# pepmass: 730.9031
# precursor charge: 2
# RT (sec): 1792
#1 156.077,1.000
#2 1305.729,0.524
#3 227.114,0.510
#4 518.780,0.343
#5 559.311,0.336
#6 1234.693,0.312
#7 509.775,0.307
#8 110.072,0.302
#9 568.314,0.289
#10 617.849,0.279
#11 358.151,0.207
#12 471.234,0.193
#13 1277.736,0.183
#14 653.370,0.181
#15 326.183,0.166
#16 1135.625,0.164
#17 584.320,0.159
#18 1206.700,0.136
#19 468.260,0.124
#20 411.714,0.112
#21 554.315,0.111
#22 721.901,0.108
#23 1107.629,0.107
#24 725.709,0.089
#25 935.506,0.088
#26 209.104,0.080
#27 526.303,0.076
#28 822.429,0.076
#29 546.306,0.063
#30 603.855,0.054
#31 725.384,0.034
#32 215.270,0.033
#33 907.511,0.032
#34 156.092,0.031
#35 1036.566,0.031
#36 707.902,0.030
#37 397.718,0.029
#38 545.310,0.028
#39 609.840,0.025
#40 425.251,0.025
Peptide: IERQGTHITVVAH (confidence 99%)
Elemental formula: C63H105N21O19; Share of listed intensity explained: 90%; Source protein: Pyruvate dehydrogenase E1 component subunit beta, mitochondrial (Pdhb, Q9D051); Residues: 230-242; Measured neutral mass: 1459.792 Da
Fragment annotation: 110.07: imm. H, 156.08: y1, 209.10: y2-H2O, 227.11: y2, 326.18: y3, 411.71: b7^2, 425.25: y4, 468.26: b8^2, 471.23: internal ERQG, 509.78: b9-H2O^2, 518.78: b9^2, 526.30: y5, 559.31: b10-H2O^2, 568.31: b10^2, 584.32: b5, 609.84: y11^2, 617.85: b11^2, 653.37: b12^2, 721.90: prec-H2O^2, 822.43: b7, 907.51: a8, 935.51: b8, 1036.57: b9, 1107.63: a10, 1135.63: b10, 1206.70: a11, 1234.69: b11, 1277.74: a12, 1305.73: b12

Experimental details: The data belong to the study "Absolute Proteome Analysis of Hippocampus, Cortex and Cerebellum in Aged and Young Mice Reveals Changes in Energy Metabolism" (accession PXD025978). This sample is of Mus musculus origin. The enzyme used for digestion was trypsin. Run on Q Exactive HF, fragmented with HCD.